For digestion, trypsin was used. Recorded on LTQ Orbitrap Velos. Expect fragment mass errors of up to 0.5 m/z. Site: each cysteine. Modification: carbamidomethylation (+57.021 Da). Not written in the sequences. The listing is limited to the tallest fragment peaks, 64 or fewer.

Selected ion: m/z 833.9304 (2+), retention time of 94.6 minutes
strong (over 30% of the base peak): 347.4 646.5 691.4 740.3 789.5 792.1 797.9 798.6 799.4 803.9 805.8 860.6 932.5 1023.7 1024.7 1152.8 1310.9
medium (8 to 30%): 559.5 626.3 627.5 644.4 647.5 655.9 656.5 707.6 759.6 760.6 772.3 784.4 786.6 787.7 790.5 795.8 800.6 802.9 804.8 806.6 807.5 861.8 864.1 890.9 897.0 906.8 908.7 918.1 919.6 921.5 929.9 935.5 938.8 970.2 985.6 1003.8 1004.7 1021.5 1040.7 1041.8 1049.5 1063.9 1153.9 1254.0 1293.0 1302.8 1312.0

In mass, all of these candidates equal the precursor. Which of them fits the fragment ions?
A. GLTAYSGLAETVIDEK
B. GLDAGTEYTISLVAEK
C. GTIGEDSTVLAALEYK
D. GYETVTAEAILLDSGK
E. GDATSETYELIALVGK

B

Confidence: 99%
Ion assignments:
y3+	347.4
y5+	559.5
b7-H2O+	626.3
b7+	644.4
y6+	646.5
y6+ 13C	647.5
y13++	691.4
y7+	759.6
b8-H2O+	789.5
y15++	805.8
b8+	807.5
y8+	860.6
y8+ 13C	861.8
b10+	1021.5
y9+	1023.7
y9+ 13C	1024.7
y10+	1152.8
y10+ 13C	1153.9
b13-H2O+	1302.8
y12+	1310.9
y12+ 13C	1312.0